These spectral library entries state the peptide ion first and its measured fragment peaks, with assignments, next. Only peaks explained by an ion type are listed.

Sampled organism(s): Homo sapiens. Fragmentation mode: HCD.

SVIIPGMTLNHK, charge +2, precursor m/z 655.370
147.113   1 y1
155.082   2 internal PG
159.113   16 a2
187.108   42 b2
199.181   9 internal II-CO
227.176   4 internal II
252.109   1 internal NH
266.162   1 y2-H2O
282.182   2 b3-H2O
284.172   2 y2
300.192   100 b3
381.187   1 y3-NH3
385.281   5 a4
398.213   4 y3
413.276   9 b4
440.228   1 y8-H2O++
449.235   13 y8++
505.777   2 y9++
511.297   1 y4
612.347   2 y5
800.409   3 y7
879.452   3 y8-H2O
897.463   42 y8
1010.547   3 y9
Confidence: high

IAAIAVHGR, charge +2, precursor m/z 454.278
110.071   3 imm H
115.086   1 internal AA-CO
143.081   2 internal AA
157.133   41 a2
175.119   6 y1
185.128   56 b2
195.088   1 internal HG
232.140   8 y2
234.637   3 y4++
237.134   1 internal VH
256.165   50 b3
270.156   10 y5++
308.171   2 internal AVH
326.698   12 y6++
327.202   14 internal AAIA
341.254   8 a4
352.172   5 y3-NH3
355.233   1 internal AIAV
362.216   14 y7++
369.199   24 y3
369.247   3 b4
397.735   16 y8++
440.288   1 b5
451.240   2 y4-NH3
468.267   34 y4
522.278   4 y5-NH3
539.304   100 y5
635.361   1 y6-NH3
652.388   36 y6
706.400   3 y7-NH3
723.425   71 y7
777.431   1 y8-NH3
794.462   34 y8
Confidence: high

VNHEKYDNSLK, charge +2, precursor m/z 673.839
129.102   96 y1-H2O
130.086   73 y1-NH3
136.076   24 imm Y
147.113   100 y1
186.124   15 a2
197.092   17 b2-NH3
214.119   27 b2
239.114   19 internal HE-CO
249.099   22 internal HE-H2O
252.109   51 internal NH
260.197   46 y2
267.109   50 internal HE
333.167   32 b3-H2O
334.151   35 b3-NH3
347.229   22 y3
351.178   89 b3
381.151   16 internal NHE
395.205   13 internal HEK
435.197   14 b7-NH3++
452.226   14 a4
461.272   69 y4
463.193   25 b4-NH3
480.219   37 b4
535.732   19 b9-NH3++
567.283   95 y9++
576.299   30 y5
615.792   23 y10-NH3++
624.303   36 y10++
665.327   36 prec-NH3++
721.349   14 y6-H2O
739.362   65 y6
867.457   95 y7
886.406   14 b7
Confidence: high